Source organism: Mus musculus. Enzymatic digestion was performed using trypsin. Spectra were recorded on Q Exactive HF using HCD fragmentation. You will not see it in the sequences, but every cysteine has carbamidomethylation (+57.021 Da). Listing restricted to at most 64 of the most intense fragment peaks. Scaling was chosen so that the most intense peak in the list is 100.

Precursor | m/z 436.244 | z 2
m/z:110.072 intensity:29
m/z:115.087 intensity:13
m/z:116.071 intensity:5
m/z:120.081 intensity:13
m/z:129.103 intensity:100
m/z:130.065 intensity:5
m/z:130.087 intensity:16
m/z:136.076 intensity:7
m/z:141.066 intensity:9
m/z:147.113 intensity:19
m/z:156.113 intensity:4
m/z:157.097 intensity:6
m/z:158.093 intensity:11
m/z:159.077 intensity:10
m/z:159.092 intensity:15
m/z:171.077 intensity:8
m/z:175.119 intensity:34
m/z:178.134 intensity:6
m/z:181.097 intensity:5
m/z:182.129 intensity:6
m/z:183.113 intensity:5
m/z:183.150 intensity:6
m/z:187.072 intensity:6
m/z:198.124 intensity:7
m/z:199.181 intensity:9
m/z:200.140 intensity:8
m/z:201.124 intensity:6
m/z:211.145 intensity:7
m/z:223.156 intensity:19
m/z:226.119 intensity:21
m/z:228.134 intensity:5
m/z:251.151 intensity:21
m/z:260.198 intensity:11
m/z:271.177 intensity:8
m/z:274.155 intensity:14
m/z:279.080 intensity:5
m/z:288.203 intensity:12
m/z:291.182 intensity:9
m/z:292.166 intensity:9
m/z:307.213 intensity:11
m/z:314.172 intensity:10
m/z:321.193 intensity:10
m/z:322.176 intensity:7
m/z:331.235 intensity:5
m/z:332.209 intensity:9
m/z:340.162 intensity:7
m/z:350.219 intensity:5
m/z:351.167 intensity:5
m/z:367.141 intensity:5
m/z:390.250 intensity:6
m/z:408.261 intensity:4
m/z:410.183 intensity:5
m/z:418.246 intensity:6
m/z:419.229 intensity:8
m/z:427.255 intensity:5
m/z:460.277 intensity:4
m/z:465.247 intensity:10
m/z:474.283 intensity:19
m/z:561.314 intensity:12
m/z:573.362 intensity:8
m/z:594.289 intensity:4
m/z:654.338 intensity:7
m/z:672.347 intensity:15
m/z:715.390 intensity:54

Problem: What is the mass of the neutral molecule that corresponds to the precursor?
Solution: The value is 870.473 Da, the product of (m/z − 1.00728) and 2.

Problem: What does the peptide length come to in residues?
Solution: 8 residues long.

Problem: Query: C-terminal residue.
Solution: Arginine, written R.

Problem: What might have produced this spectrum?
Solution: GVAT[-18.0106]SWLR
Confidence: probable
Runners-up: none found

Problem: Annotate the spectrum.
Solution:
ion	m/z
a2	129.103
b2	157.097
y1-NH3	158.093
imm. W	159.092
y1	175.119
a3	200.140
b3	228.134
y2-NH3	271.177
y2	288.203
y3	474.283
y4	561.314
y6	715.390

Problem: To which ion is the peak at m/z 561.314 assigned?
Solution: The peak at m/z 561.314 is y4: the last 4 residues (SWLR), charge 1+.

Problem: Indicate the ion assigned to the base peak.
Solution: You are looking at a2 at m/z 129.103, which corresponds to the first 2 residues (GV), charge 1+, minus CO.